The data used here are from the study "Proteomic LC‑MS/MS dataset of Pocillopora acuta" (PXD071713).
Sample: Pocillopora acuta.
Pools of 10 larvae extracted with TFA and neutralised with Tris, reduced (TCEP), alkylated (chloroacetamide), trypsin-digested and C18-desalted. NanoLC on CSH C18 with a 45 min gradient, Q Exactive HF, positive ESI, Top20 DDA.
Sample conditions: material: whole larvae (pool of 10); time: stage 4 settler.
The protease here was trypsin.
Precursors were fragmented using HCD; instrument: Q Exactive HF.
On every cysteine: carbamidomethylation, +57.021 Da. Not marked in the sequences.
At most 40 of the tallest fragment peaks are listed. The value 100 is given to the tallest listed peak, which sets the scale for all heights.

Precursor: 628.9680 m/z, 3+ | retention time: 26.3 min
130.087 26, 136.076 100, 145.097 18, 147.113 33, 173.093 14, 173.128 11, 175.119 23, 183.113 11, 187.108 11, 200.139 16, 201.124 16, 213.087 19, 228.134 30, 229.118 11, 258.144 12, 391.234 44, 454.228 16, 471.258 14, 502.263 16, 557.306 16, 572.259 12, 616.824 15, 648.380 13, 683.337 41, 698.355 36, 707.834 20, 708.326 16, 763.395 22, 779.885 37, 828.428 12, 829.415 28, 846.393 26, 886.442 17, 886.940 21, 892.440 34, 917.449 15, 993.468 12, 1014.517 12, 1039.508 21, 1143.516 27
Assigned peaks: 147.113 y1+ | 391.234 y3+ | 763.395 y6+ | 892.440 y7+ | 1039.508 y8+ | 707.834 y11++ | 471.258 b4+ | 683.337 b6+ | 846.393 b7+ | 993.468 b8+ | 130.087 y1-NH3+ | 502.263 y4-H2O+ | 454.228 b4-NH3+ | 201.124 internal ID-CO | 213.087 internal PD | 229.118 internal ID | 258.144 internal KE | 136.076 immonium Y
Potential peptides: {"KIDNPDYFEDKEPFK": 0.90}
Mods: none | Precursor error: -6.3 ppm | Precursor neutral mass: 1883.882 Da | Residues the ladder does not order: K1-N4, P5-D6, D10-E12, P13-F14